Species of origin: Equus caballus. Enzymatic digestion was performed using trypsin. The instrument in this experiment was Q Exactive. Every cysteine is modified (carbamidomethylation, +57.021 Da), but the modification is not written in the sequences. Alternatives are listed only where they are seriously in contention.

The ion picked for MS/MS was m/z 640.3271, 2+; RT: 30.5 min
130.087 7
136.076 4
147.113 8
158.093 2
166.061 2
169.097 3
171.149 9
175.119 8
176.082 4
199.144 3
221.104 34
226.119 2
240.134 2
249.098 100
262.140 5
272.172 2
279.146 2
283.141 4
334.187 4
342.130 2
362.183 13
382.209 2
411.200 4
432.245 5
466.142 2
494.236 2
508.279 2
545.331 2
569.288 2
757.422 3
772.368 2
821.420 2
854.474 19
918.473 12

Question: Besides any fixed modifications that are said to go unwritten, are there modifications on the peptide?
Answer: Yes, list cyclisation to pyroglutamate on the N-terminus and oxidation on M8.

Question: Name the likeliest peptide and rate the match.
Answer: (-17.03)-QHLPGQQM(+15.99)TLK [high, 99%]

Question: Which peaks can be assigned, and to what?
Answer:
249.10,b2
221.10,a2
854.47,y8-CH4SO
362.18,b3
918.47,y8
147.11,y1
130.09,y1-NH3
334.19,a3
411.20,internal PGQQ
283.14,internal PGQ
757.42,y7-CH4SO
821.42,y7
772.37,b7
508.28,y4

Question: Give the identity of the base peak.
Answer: Peak at m/z 249.098, assigned b2: the first 2 residues (QH), charge 1+.